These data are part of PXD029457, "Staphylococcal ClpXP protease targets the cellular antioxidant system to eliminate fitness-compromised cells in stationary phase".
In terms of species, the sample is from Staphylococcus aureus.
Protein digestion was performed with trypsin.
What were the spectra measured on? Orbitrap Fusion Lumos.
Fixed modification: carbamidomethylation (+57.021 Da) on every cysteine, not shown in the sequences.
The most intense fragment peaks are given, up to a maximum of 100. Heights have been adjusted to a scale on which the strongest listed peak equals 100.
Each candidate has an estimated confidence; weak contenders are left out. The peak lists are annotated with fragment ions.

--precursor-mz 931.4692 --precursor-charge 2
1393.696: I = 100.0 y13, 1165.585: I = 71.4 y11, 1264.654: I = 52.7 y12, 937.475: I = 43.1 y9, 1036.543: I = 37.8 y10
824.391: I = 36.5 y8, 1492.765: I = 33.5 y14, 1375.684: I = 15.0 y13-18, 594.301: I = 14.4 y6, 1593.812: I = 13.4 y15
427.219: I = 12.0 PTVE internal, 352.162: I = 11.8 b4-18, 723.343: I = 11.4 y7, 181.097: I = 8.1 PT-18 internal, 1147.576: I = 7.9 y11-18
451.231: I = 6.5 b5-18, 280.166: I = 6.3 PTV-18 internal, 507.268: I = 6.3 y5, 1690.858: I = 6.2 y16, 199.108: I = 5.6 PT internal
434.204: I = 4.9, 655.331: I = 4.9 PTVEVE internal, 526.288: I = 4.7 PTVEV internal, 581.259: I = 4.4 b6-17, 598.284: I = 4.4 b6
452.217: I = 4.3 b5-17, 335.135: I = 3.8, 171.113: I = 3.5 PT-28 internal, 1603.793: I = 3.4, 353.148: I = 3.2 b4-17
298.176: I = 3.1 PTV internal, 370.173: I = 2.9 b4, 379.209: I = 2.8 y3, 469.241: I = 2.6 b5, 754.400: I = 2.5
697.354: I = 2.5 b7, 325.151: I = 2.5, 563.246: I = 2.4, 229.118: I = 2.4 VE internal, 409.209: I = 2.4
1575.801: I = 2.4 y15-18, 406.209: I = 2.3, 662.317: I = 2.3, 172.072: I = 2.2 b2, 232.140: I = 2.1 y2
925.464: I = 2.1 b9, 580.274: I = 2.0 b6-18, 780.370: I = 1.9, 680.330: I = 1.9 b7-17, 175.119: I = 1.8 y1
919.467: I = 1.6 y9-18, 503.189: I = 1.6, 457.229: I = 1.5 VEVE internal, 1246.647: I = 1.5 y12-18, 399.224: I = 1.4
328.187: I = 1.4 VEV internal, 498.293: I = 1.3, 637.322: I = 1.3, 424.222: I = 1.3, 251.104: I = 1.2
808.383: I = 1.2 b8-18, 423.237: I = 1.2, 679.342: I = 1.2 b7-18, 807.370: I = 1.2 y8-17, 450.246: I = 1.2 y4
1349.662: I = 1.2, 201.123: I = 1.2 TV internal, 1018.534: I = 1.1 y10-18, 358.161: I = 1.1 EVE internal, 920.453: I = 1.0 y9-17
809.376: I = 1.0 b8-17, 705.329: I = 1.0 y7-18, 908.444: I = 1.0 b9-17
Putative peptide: GNPTVEVEVLTESGAFGR
Confidence: confident
PTMs: none
Chemical formula: C80H128N22O29
Mass error: +1.1 ppm
Intensity explained: 94%
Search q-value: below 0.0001
Residues the ladder does not order: G1-N2